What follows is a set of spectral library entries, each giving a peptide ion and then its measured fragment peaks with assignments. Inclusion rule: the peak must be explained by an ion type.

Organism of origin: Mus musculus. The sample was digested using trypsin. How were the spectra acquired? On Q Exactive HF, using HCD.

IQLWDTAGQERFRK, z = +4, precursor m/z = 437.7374
101.072: 12 (imm Q); 102.055: 10 (imm E); 120.081: 45 (imm F); 129.102: 46 (y1-H2O+); 130.087: 24 (y1-NH3+); 147.113: 40 (y1+); 159.092: 34 (imm W); 225.123: 12 (b2-NH3+); 242.150: 58 (b2+); 355.234: 17 (b3+);
452.245: 14 (y7-NH3++); 460.757: 92 (y7++); 487.762: 14 (y8-NH3++); 496.276: 100 (y8++); 546.799: 56 (y9++); 595.307: 37 (y10-H2O++); 604.310: 18 (y10++); 638.335: 22 (b5-H2O+); 688.349: 30 (y11-H2O++)
How sure: 99%

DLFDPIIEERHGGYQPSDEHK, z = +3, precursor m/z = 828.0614
110.071: 9 (imm H); 120.081: 54 (imm F); 129.102: 12 (y1-H2O+); 130.086: 8 (y1-NH3+); 147.113: 15 (y1+); 183.149: 8 (PI-CO internal); 201.123: 83 (a2+); 211.143: 8 (PI internal); 229.118: 51 (b2+); 263.103: 8 (FD internal);
284.172: 12 (y2+); 376.188: 8 (b3+); 395.203: 8 (y3-H2O+); 413.216: 17 (y3+); 491.214: 9 (b4+); 712.327: 19 (y6+); 834.870: 19 (y14++); 882.404: 7 (y15-H2O++); 891.416: 28 (y15++); 947.953: 9 (y16++);
987.484: 18 (y17-H2O++); 996.484: 100 (y17++); 1045.490: 8 (y18-NH3++); 1053.999: 34 (y18++); 1127.538: 26 (y19++)
How sure: 99%

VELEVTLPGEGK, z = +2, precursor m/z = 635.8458
129.102: 65 (y1-H2O+); 130.086: 35 (y1-NH3+); 147.113: 65 (y1+); 201.123: 63 (a2+); 204.134: 17 (y2+); 229.118: 83 (b2+); 342.203: 18 (b3+); 487.252: 100 (y5+); 701.385: 30 (y7+); 800.454: 35 (y8+);
929.501: 20 (y9+); 1042.588: 18 (y10+)
How sure: 90%